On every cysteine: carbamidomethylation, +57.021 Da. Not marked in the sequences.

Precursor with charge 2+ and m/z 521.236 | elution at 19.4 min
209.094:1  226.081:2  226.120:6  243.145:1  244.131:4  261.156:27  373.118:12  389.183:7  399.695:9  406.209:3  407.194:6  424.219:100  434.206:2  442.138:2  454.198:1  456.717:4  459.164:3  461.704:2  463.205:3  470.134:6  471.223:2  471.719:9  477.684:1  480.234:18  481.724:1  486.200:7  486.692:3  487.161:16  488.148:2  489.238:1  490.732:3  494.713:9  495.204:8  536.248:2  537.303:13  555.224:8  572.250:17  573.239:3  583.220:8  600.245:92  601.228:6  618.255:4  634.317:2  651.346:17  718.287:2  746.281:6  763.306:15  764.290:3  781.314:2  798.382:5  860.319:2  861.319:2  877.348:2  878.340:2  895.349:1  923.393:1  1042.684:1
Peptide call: ENM(ox)NIYNK
Posterior probability: 99%
Mods: oxidation on M3; Matched intensity: 71%; Cleavages seen: 6 of 7; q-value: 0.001; Order taken from the database: N7-K8
Peak assignments: b2-18 at 226.081, y2-18 at 243.145, y2-17 at 244.131, y2 at 261.156, b3-18 at 373.118, y6^2 at 399.695, y3-18 at 406.209, y3-17 at 407.194, y3 at 424.219, y7^2 at 456.717, b4-18 at 487.161, b4-17 at 488.148, parent-64^2 at 489.238, y4 at 537.303, b5-18 at 600.245, b5-17 at 601.228, b5 at 618.255, y5-17 at 634.317, y5 at 651.346, b6-18 at 763.306, b6-17 at 764.290, b6 at 781.314, y6 at 798.382, b7-18 at 877.348, b7-17 at 878.340

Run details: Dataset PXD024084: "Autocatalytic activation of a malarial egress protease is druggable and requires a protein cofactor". The sample analysed here came from Plasmodium falciparum 3D7. Experimental condition: material: schizonts (in human erythrocytes); extract: anti-HA immunoprecipitate, SDS-PAGE gel band; fraction: gel band D. The peptides result from digestion with trypsin. Precursors were fragmented using CID; instrument: Orbitrap Fusion Lumos.